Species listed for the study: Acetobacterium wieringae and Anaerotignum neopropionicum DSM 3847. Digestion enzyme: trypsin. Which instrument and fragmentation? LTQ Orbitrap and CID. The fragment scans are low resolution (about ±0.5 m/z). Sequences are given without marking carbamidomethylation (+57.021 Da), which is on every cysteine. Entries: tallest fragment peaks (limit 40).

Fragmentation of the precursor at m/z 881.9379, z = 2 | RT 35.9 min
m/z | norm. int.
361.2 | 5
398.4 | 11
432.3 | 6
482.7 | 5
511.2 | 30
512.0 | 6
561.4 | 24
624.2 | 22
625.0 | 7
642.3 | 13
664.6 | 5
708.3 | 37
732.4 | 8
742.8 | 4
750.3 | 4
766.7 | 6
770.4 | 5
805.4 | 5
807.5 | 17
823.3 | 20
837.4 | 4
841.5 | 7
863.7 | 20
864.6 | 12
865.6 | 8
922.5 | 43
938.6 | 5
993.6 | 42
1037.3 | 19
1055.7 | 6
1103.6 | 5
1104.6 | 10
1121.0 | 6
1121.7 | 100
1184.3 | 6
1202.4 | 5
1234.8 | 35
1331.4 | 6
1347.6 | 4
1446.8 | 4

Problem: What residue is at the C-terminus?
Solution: That is arginine (R).

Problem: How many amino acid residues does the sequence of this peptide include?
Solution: 16 residues.

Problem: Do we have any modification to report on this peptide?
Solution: No, none.

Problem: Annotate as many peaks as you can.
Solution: 361.2 -> y3, 432.3 -> y4, 561.4 -> y5, 708.3 -> y6, 807.5 -> y7, 922.5 -> y8, 993.6 -> y9, 1121.7 -> y10, 1234.8 -> y11, 1347.6 -> y12, 642.3 -> b6, 770.4 -> b7, 841.5 -> b8, 1055.7 -> b10, 1103.6 -> y10-18, 1104.6 -> y10-17, 398.4 -> b4-18, 938.6 -> b9-18

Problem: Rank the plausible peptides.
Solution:
  ETGQLIQADVFEAGER, 0.99

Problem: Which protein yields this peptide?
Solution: Large ribosomal subunit protein uL3 (rplC, A0A1F2PKG9, Acetobacterium wieringae), residues 92 to 107.